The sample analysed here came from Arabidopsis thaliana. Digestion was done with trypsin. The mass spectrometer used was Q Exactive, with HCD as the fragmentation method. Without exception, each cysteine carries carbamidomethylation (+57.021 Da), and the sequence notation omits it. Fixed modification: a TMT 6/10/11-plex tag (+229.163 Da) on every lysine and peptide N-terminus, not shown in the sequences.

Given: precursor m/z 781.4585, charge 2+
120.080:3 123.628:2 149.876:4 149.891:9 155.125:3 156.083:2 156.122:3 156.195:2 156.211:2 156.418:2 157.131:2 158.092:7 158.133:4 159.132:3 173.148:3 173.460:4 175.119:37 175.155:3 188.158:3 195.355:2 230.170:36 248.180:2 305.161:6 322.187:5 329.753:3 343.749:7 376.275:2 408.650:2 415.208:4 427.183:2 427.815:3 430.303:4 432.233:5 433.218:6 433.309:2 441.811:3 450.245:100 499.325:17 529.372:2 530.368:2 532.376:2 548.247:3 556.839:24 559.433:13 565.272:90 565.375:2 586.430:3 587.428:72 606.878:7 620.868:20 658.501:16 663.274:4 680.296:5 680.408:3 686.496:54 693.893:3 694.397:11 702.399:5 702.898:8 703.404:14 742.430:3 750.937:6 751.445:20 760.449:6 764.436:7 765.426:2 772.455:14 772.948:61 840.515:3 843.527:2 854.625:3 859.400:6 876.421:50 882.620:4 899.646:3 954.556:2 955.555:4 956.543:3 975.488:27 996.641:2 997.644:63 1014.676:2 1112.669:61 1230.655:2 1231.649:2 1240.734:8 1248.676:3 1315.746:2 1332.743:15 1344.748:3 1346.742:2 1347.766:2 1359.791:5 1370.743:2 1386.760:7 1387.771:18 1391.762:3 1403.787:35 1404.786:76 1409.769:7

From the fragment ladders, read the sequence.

A precursor at m/z 781.4585 with charge 2+ means a neutral mass of 1560.902 Da.

y series, read from the C-terminus, starting from water plus a proton (19.018):
y1 175.119: +156.101 = R
y2 322.187: +147.068 = F
y3 450.245: +128.058 = Q
y4 565.272: +115.027 = D
y5 680.296: +115.024 = D
y7 876.421: +196.125 = maybe P + V; order not shown
y8 975.488: +99.067 = V
Delta mass, final y ion to intact peptide (MH+): 586.42 = K(+229.16) with the terminal +229.16

Start at 1.007 (a proton) and follow the b series from the N-terminus:
b1 587.428: +586.421 = K(+229.16) with the terminal +229.16
b2 686.496: +99.068 = V
b4 882.620: +196.124 = maybe P + V; order not shown
b5 997.644: +115.024 = D
b6 1112.669: +115.025 = D
b7 1240.734: +128.065 = Q
Remaining mass between the last b ion and MH+ - H2O: 303.17 = maybe F + R; order not shown

The steps fix KV[196.124]DDQFR, where a mass stands for residues that they leave open.

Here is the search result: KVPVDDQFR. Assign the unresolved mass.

Gap 196.124 -> PV (196.121)
The peptide's calculated mass is 1560.903 Da.

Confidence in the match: 0.99
Annotated peaks: F immonium = 120.080; y1-NH3 = 158.092; y1 = 175.119; cleaved tag = 230.170; y2-NH3 = 305.161; y2 = 322.187; PVDD internal = 427.183; y3-H2O = 432.233; y3-NH3 = 433.218; b4^2+ = 441.811; y3 = 450.245; b5^2+ = 499.325; y4-NH3 = 548.247; b6^2+ = 556.839; a1 = 559.433; y4 = 565.272; b1 = 587.428; b7^2+ = 620.868; a2 = 658.501; y5-NH3 = 663.274; y5 = 680.296; b2 = 686.496; b8^2+ = 694.397; p-H2O^2+ = 772.455; p-NH3^2+ = 772.948; a4 = 854.625; y7-NH3 = 859.400; y7 = 876.421; b4 = 882.620; y8 = 975.488; b5 = 997.644; b6 = 1112.669; b7 = 1240.734